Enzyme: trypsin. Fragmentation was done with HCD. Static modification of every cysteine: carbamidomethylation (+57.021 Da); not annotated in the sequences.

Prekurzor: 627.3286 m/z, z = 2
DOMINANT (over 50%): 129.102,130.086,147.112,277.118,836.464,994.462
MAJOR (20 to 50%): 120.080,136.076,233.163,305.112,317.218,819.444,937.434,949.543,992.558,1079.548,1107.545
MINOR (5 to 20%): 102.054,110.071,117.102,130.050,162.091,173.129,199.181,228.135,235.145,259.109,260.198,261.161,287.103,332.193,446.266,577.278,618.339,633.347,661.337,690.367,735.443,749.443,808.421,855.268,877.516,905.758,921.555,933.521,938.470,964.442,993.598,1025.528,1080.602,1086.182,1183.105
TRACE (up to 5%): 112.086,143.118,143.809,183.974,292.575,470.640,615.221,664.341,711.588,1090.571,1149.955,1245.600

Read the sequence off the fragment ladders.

Precursor m/z = 627.3286, charge = 2+, neutral mass = 1252.643 Da.

y ladder, starting at 19.018 for water plus a proton, read from the C-terminus:
y1 147.112: +128.094 = K
y2 260.198: +113.086 = L/I
y3 317.218: +57.020 = G
y4 446.266: +129.048 = E
y6 749.443: +303.177 = possibly F + R
y7 836.464: +87.021 = S
y8 949.543: +113.079 = L/I
Subtracting the last y ion from MH+: 304.11 = a stretch of undetermined residues

Starting from a proton (1.007), the b series reads from the N-terminus:
b(n) 305.112: +304.105 = a stretch of undetermined residues
b(n) 661.337: +356.225 = a stretch of undetermined residues
b(n) 937.434: +276.097 = possibly E + F, or E + M(+15.99)
b(n) 994.462: +57.028 = G
b(n) 1107.545: +113.083 = L/I
Remaining mass between the last b ion and MH+ - H2O: 128.09 = K

The complement of y 749.443 lies 156.12 from b 661.337: R
The complement of y 446.266 lies 147.05 from b 661.337: F

The steps fix <304.105>LSRFEGLK, where a mass stands for residues that they leave open. Mass does not tell L from I, so L stands for either.

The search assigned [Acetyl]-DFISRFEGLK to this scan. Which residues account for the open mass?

- [Acetyl]-DF: calculated 304.106, observed 304.105
The peptide's calculated mass is 1252.645 Da.

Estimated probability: 99%
Explained peaks: 147.112 [y1]; 260.198 [y2]; 317.218 [y3]; 446.266 [y4]; 749.443 [y6]; 836.464 [y7]; 949.543 [y8]; 305.112 [b2]; 661.337 [b5]; 937.434 [b7]; 994.462 [b8]; 1107.545 [b9]; 129.102 [y1-H2O]; 130.086 [y1-NH3]; 819.444 [y7-NH3]; 287.103 [b2-H2O]; 130.050 [a1]; 277.118 [a2]; 1079.548 [a9]; 233.163 [internal-FI-CO]; 261.161 [internal-FI]; 102.054 [Imm-E]; 112.086 [Imm-R-NH3]; 120.080 [Imm-F]